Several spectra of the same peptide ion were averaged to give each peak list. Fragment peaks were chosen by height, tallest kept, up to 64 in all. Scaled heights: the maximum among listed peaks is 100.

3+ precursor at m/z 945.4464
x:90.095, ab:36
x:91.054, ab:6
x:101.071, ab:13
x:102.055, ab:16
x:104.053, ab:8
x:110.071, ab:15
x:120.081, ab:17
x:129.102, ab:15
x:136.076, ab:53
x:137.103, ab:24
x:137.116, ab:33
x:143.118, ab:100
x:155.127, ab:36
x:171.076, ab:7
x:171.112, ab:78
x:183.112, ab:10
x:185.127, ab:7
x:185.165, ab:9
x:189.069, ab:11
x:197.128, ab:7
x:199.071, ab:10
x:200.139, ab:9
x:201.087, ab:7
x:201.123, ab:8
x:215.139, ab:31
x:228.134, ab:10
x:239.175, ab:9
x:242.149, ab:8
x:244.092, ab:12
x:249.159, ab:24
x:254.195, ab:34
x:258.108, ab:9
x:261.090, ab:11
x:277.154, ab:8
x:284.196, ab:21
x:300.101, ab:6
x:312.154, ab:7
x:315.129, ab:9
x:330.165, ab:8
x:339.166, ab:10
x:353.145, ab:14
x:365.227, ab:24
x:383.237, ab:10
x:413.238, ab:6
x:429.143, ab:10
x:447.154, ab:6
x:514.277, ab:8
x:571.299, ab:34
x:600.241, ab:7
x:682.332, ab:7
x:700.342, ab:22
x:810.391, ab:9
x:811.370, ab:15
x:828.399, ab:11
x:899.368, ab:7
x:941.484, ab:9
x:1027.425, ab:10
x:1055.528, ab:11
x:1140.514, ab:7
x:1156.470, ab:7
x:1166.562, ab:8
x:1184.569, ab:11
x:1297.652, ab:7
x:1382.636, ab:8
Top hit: AVIESENSAERDQLLEN(+0.98)LQ(+0.98)EGMEVK(+0.98)
Probability: 15%
Runners-up: AVIESEN(+0.98)SAERDQLLEN(+0.98)LQEGMEVK(+0.98), probability 10%; AVIESEN(+0.98)SAERDQLLENLQ(+0.98)EGMEVK(+0.98), probability 10%; AVIESEN(+0.98)SAERDQ(+0.98)LLENLQEGMEVK(+0.98), probability 5%
Peak identities (first sequence): imm Q 101.071, imm E 102.055, imm M 104.053, a2 143.118, b2 171.112, b3 284.196, internal-IES-H2O 312.154, internal-IES 330.165, b4 413.238, internal-Q(+0.98)EGM 447.154, b15²⁺ 828.399

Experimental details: The sample comes from Escherichia coli. These are HCD spectra.